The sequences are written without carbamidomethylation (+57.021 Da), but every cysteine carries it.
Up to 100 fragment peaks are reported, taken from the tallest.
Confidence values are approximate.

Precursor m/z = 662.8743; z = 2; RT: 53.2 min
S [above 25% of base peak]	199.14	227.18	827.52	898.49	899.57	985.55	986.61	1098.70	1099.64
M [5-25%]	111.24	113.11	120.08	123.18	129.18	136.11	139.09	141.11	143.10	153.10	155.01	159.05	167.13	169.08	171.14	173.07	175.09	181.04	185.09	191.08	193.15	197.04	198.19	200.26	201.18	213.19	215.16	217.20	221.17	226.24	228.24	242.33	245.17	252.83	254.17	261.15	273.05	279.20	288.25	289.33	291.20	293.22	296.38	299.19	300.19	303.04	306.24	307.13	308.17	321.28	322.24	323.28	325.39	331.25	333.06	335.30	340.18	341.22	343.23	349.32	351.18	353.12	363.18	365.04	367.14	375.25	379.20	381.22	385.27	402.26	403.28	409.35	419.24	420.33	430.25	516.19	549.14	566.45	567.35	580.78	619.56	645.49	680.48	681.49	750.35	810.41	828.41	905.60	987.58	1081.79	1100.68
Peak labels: imm(F) at 120.08, y1 at 175.09, a2 at 199.14, b2 at 227.18, b3 at 340.18, y3-17 at 402.26, b4-18 at 409.35, y3 at 419.24, y3 iso1 at 420.33, y4 at 566.45, b6 at 645.49, y5 at 680.48, y6-17 at 810.41, y6 at 827.52, y6 iso1 at 828.41, y7 at 898.49, y8 at 985.55, y8 iso1 at 986.61, y9 at 1098.70
Top candidate: LLLSAFNFPFR, probability 99%
PTMs: none; Elemental formula: C66H97N15O14; Monoisotopic mass: 1323.7339 Da; Precursor error: +0.1 ppm; Intensity explained: 45%; Backbone bonds with an ion: 8 of 10; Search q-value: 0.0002; Precursor neutral mass: 1323.734 Da

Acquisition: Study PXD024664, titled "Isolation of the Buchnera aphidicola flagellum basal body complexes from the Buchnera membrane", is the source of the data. The analysed material came from Buchnera aphidicola str. APS (Acyrthosiphon pisum). Sample details: strain: APS (symbiont of Acyrthosiphon pisum); material: Buchnera cells isolated from pea aphids; host: Acyrthosiphon pisum line LSR1, 4th instar. Protease: trypsin. The peptides were measured on Orbitrap Fusion. Fragment tolerance: 0.5 m/z.